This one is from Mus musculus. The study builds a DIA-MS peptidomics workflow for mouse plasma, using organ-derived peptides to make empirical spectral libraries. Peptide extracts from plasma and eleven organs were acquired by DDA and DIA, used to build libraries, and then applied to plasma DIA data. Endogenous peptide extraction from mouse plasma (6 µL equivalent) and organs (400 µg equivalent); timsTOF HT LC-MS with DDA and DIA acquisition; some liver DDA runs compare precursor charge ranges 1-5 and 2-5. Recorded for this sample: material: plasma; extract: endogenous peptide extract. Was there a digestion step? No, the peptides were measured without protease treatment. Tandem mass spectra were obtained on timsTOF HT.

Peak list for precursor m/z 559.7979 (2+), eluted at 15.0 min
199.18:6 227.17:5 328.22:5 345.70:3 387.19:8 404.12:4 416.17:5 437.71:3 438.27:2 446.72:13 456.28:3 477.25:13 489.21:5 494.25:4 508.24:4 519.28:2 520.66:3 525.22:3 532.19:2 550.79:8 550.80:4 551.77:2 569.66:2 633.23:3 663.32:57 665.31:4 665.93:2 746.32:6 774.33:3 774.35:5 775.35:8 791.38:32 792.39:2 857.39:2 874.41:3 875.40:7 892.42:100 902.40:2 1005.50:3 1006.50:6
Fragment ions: 199.18 is a2, 227.17 is b2, 328.22 is b3, 387.19 is y7-H2O++, 404.12 is int. GENC, 437.71 is y8-H2O++, 438.27 is b4-H2O, 446.72 is y8++, 456.28 is b4, 477.25 is y4, 494.25 is y9-H2O++, 550.79 is parent-H2O++, 663.32 is y6, 774.35 is y7-NH3, 791.38 is y7, 874.41 is y8-H2O, 875.40 is y8-NH3, 892.42 is y8, 1005.50 is y9
Proposed peptides:
#1 LITQGENCIK [99%]
Modified residues: none
Error: +1.0 ppm
Backbone bonds with an ion: 5 of 9
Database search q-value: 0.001